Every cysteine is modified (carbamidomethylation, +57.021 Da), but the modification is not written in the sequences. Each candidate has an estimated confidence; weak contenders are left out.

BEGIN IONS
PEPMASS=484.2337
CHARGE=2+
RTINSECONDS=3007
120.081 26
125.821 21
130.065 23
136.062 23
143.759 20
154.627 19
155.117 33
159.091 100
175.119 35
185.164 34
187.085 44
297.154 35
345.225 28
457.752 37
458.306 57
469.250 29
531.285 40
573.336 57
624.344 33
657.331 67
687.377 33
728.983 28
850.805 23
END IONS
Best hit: S[Phospho]LNDLGLR
Probability: 0.99
Modified residues: phosphorylation on S1; Formula: C37H67N12O16P; Error: -0.7 ppm; Share of listed intensity explained: 29%; Source protein: Cordon-bleu protein-like 1 (COBLL1, Q53SF7); Position in protein: 204-211; Protein's organism: Homo sapiens
Marked peaks: 175.119 -> y1, 345.225 -> y3, 458.306 -> y4, 573.336 -> y5, 687.377 -> y6, 297.154 -> b3-H3PO4

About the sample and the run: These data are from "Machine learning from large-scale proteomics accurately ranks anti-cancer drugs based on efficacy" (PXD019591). The sample was sourced from Homo sapiens. Sample details: material: cancer cell line. The digest was prepared with trypsin. What were the spectra measured on? Q Exactive Plus.